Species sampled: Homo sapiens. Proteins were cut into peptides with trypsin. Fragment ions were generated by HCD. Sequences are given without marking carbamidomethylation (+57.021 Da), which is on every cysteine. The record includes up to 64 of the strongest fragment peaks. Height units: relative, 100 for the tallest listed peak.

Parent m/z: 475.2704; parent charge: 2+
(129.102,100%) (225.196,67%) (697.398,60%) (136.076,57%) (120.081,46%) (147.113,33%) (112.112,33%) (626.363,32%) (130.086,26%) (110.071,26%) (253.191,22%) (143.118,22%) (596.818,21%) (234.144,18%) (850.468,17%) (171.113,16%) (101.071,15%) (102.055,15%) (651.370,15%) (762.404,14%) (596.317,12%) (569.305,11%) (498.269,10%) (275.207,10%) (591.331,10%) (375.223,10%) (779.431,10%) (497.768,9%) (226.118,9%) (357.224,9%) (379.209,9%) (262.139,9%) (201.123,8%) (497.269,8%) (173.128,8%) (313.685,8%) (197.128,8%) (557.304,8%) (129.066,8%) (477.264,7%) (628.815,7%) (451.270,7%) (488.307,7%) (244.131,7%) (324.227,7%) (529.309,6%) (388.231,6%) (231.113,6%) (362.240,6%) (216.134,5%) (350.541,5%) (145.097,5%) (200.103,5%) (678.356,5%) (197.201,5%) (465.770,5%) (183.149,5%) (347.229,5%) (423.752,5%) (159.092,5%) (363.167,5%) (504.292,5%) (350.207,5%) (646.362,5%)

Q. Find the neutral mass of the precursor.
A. It comes to 948.526 Da, via (m/z − 1.00728) × 2.

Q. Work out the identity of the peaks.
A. immonium Q (101.071) | y1-H2O (129.102) | y1-NH3 (130.086) | immonium Y (136.076) | a2 (143.118) | y1 (147.113) | b2 (171.113) | y2-H2O (244.131) | y2 (262.139) | int. AQY (363.167) | y3 (375.223) | y4 (488.307) | b5-H2O (557.304) | y5 (651.370) | y6-NH3 (762.404) | y6 (779.431) | y7 (850.468)

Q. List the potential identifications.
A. VAQYLLDK
Confidence: confident, 99%

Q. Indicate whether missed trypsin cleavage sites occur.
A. Zero.

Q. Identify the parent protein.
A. Ras-specific guanine nucleotide-releasing factor 2 (RASGRF2, O14827), residues 1208 to 1215.